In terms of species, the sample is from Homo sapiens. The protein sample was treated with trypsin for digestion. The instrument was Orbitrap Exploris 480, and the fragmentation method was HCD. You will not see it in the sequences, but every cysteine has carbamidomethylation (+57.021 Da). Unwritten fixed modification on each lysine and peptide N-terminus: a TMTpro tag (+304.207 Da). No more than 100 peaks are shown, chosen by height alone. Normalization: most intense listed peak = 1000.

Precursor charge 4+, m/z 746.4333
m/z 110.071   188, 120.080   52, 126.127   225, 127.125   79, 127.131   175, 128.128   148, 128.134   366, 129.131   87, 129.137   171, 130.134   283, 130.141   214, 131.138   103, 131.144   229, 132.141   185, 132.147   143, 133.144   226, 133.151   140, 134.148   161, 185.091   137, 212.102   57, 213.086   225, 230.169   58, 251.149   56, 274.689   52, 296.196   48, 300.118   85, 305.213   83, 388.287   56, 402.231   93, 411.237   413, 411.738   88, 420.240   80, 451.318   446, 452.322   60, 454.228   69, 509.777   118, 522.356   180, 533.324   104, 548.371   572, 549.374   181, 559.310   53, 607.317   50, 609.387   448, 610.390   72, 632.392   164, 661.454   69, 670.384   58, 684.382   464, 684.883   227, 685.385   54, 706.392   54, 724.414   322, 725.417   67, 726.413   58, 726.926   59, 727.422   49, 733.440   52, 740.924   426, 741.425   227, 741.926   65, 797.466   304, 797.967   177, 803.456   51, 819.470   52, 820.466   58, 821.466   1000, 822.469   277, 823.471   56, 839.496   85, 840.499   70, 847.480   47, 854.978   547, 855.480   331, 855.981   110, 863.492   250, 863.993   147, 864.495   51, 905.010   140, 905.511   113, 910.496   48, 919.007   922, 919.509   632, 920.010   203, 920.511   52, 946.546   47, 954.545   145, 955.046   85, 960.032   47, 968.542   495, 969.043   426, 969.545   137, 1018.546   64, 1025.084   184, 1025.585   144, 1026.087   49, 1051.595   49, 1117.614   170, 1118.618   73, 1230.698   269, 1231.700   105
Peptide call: DIVTNNGVIHLIDQVLIPDSAK
Confidence: 0.99
Lower-ranked matches: none found
Modified residues: only the fixed ones
Molecular formula: C121[13C]14H226N30[15N]4O40
Calculated monoisotopic mass: 2981.7047 Da
Matched intensity: 83%
Bonds covered: 20 of 21
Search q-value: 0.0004
Peak identities: 110.071 imm H | 126.127 tag reporter | 127.125 tag reporter | 127.131 tag reporter | 128.128 tag reporter | 128.134 tag reporter | 129.131 tag reporter | 129.137 tag reporter | 130.134 tag reporter | 130.141 tag reporter | 131.138 tag reporter | 131.144 tag reporter | 132.141 tag reporter | 132.147 tag reporter | 133.144 tag reporter | 133.151 tag reporter | 134.148 tag reporter | 185.091 int PD-CO | 213.086 int PD | 251.149 int IH | 296.196 y3-H2O++ | 300.118 int PDS | 305.213 whole tag | 402.231 y5-H2O++ | 411.237 y5++ | 411.738 y5++ M+1 | 420.240 b1 | 451.318 y1 | 452.322 y1 M+1 | 522.356 y2 | 533.324 b2 | 609.387 y3 | 610.390 y3 M+1 | 632.392 b3 | 684.382 b10++ | 684.883 b10++ M+1 | 685.385 b10++ M+2 | 724.414 y4 | 725.417 y4 M+1 | 733.440 b4 | 740.924 b11++ | 741.425 b11++ M+1 | 741.926 b11++ M+2 | 797.466 b12++ | 797.967 b12++ M+1 | 803.456 y5-H2O | 821.466 y5 | 822.469 y5 M+1 | 823.471 y5 M+2 | 847.480 b5 | 854.978 b13++ | 855.480 b13++ M+1 | 855.981 b13++ M+2 | 910.496 b14-NH3++ | 919.007 b14++ | 919.509 b14++ M+1 | 920.010 b14++ M+2 | 920.511 b14++ M+3 | 960.032 b15-NH3++ | 968.542 b15++ | 969.043 b15++ M+1 | 969.545 b15++ M+2 | 1018.546 b7 | 1025.084 b16++ | 1025.585 b16++ M+1 | 1026.087 b16++ M+2 | 1117.614 b8 | 1118.618 b8 M+1 | 1230.698 b9 | 1231.700 b9 M+1